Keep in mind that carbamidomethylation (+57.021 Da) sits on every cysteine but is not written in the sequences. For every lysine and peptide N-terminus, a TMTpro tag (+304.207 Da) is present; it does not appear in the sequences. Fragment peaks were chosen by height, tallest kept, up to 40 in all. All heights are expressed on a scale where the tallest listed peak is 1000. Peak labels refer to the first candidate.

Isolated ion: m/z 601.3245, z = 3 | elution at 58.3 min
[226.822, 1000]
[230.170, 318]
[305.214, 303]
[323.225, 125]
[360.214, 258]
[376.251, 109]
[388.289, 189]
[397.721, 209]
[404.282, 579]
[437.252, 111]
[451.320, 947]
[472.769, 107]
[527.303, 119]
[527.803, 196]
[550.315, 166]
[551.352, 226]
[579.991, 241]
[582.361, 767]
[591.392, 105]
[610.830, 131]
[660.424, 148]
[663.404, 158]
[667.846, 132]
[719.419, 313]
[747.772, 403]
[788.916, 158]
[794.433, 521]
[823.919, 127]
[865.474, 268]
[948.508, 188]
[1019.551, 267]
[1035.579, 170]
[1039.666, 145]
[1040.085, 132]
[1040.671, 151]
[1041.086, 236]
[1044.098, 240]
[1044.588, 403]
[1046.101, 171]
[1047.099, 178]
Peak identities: 451.320 = y1; 582.361 = y2; 719.419 = y3; 360.214 = y3^2; 404.282 = b1; 551.352 = b2; 794.433 = b4; 865.474 = b5; 948.508 = b6-64; 1019.551 = b7-64; 579.991 = precursor-64^3; 305.214 = whole tag
Sequence: VFQDAM(ox)AHMK 99%
Calculated mass: 1800.9512 Da
Precursor error: +0.3 ppm
Intensity explained: 46%
Cleavages seen: 7 of 9
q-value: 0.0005

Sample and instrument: Sample organism: Bdellovibrio bacteriovorus HD100. Experimental condition: strain: HD100 and K-12 MG1655; material: cell pellet; genotype: wild type; medium: Ca/HEPES buffer. Proteins were subjected to digestion with trypsin. Spectrometer: Orbitrap Fusion Lumos.